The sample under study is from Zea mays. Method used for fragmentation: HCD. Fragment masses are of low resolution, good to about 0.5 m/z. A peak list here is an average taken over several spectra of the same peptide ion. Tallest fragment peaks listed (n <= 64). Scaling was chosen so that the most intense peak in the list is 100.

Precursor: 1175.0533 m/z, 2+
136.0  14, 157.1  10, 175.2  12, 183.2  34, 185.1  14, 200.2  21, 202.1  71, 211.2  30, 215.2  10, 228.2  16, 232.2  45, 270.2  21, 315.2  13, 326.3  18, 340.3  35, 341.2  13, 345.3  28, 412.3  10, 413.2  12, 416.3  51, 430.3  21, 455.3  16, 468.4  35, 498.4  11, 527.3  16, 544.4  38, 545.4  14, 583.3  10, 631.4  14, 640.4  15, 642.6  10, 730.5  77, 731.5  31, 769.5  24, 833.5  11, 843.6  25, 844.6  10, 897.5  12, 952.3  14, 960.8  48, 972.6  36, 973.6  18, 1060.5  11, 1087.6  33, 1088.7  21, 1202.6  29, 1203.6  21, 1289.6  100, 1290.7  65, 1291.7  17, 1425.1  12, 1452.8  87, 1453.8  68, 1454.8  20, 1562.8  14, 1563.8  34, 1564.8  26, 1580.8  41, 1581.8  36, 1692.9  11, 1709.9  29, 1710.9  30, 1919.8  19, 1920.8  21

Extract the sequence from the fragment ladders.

The precursor ion (m/z 1175.0533, charge 2+) has a neutral mass of 2348.092 Da.

The y series is read from the C-terminus and starts from water plus a proton (19.018):
y1 175.2: +156.2 = R
y2 232.2: +57.0 = G
y3 345.3: +113.1 = L/I
y4 416.3: +71.0 = A
y5 544.4: +128.1 = K/Q
y6 730.5: +186.1 = W
y7 843.6: +113.1 = L/I
y8 972.6: +129.0 = E
y9 1087.6: +115.0 = D
y10 1202.6: +115.0 = D
y11 1289.6: +87.0 = S
y12 1452.8: +163.2 = Y
y13 1580.8: +128.0 = K/Q
y14 1709.9: +129.1 = E
Last y -> MH+ (whole peptide): 639.2 = an unresolved gap

Reading the b ions from the N-terminus, with a proton (1.007) as the start:
b2 202.1: +201.1 = perhaps N + S (order unknown)
b3 315.2: +113.1 = L/I
b4 430.3: +115.1 = D
b5 527.3: +97.0 = P
b6 640.4: +113.1 = L/I
b7 769.5: +129.1 = E
b8 897.5: +128.0 = K/Q
b9 1060.5: +163.0 = Y

Sequence with mass gaps: [201.1]LDPLE(K/Q)YSDDELW(K/Q)ALGR. L is written for L/I.

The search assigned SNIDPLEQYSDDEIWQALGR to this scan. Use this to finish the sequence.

201.1: SN, 201.075 by calculation
Peptide mass: 2348.092 Da (calculated).

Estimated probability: 0.99
Labelled peaks: 175.2 y1, 232.2 y2, 345.3 y3, 416.3 y4, 544.4 y5, 730.5 y6, 843.6 y7, 972.6 y8, 1087.6 y9, 1202.6 y10, 1289.6 y11, 1452.8 y12, 1580.8 y13, 1709.9 y14, 960.8 y16++, 202.1 b2, 315.2 b3, 430.3 b4, 527.3 b5, 640.4 b6, 769.5 b7, 897.5 b8, 1060.5 b9, 157.1 y1-H2O, 215.2 y2-NH3, 1562.8 y13-H2O, 1563.8 y13-NH3, 1692.9 y14-NH3, 185.1 b2-NH3, 412.3 b4-H2O, 413.2 b4-NH3, 136.0 Y immonium, 545.4 y5 13C, 731.5 y6 13C, 844.6 y7 13C, 973.6 y8 13C, 1088.7 y9 13C, 1203.6 y10 13C, 1290.7 y11 13C, 1453.8 y12 13C, 1564.8 y13-NH3 13C, 1581.8 y13 13C, 1710.9 y14 13C